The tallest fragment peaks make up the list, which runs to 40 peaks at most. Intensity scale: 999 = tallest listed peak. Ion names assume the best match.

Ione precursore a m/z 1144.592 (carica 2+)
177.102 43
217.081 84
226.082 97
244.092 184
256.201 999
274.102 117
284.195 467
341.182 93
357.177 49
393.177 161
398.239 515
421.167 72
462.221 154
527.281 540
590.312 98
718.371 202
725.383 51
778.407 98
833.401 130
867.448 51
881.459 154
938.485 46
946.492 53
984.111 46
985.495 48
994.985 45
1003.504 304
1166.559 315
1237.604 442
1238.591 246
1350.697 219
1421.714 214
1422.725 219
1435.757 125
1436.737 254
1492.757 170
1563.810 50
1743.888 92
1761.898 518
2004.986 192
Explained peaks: a(2) (256.20), b(4) (527.28), y(17) (1761.90), b(3) (398.24), b(2) (284.20), y(11) (1237.60), y(10) (1166.56), y(9) (1003.50), y(13) iso1 (1422.73), y(12) (1350.70), y(13) (1421.71), y(6) (718.37), y(19) (2004.99), int. NE (244.09), y(14) (1492.76), y(4) (462.22), y(17)^2+ (881.46), y(7) (833.40), b(7)-H2O (778.41), y(5) (590.31), int. NE-H2O (226.08), int. PTAA (341.18), y(17)-H2O (1743.89), y(8) (946.49), b(6) (725.38), b(8) (867.45), y(15) (1563.81), int. INE (357.18), y(9)-H2O (985.50), b(9) (938.49)
Match: (+57.02)-IINEPTAAAIAYGLDQKGEEK (favoured)
Neutral mass: 2287.169 Da

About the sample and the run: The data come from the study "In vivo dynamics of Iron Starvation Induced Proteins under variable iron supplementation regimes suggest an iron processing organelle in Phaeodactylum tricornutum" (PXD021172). The sample was prepared from Phaeodactylum tricornutum. Sample conditions: material: cells. Peptides were generated by digestion with trypsin. Instrument for these spectra: Q Exactive Plus.